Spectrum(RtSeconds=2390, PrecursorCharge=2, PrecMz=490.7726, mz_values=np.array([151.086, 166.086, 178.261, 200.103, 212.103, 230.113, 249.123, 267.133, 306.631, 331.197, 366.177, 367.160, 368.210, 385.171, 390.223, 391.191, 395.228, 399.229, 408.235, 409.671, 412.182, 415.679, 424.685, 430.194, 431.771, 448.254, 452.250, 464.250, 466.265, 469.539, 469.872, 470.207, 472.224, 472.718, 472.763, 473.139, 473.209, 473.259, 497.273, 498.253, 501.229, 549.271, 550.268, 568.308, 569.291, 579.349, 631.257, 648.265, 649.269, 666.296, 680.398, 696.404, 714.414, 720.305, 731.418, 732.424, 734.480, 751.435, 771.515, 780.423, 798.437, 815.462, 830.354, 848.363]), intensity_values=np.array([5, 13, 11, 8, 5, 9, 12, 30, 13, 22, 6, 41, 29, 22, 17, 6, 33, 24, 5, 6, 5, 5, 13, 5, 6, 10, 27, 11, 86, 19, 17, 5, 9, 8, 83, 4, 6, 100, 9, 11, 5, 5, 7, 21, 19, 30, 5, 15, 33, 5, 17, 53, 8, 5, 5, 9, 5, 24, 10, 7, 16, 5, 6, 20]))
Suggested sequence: QTATIAKTF
Certainty: 99%
Formula: C44H73N11O14
Theoretical neutral mass: 979.5338 Da
Error: -3.3 ppm
Bond coverage: 7 of 8
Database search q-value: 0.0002
Protein match: PHD finger protein 21A (PHF21A, Q96BD5)
Residues: 290-298
Species: Homo sapiens
Order taken from the database: Q1-T2
Ion assignments:
* 166.086 = y1
* 212.103 = b2-H2O
* 230.113 = b2
* 249.123 = y2-H2O
* 267.133 = y2
* 385.171 = b4-NH3
* 395.228 = y3
* 399.229 = b8-H2O^2+
* 408.235 = b8^2+
* 448.254 = y4-H2O
* 466.265 = y4
* 497.273 = b5-H2O
* 498.253 = b5-NH3
* 568.308 = b6-H2O
* 569.291 = b6-NH3
* 579.349 = y5
* 680.398 = y6
* 696.404 = b7-H2O
* 714.414 = b7
* 751.435 = y7
* 798.437 = b8-NH3
* 815.462 = b8

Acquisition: Origin (species): Homo sapiens. Experimental condition: material: brain tumor tissue; clinical group: medulloblastoma; extract: HLA class I immunoprecipitation (W6/32). Was there a digestion step? No, the peptides were measured without protease treatment. These are CID spectra acquired on Orbitrap Fusion Lumos.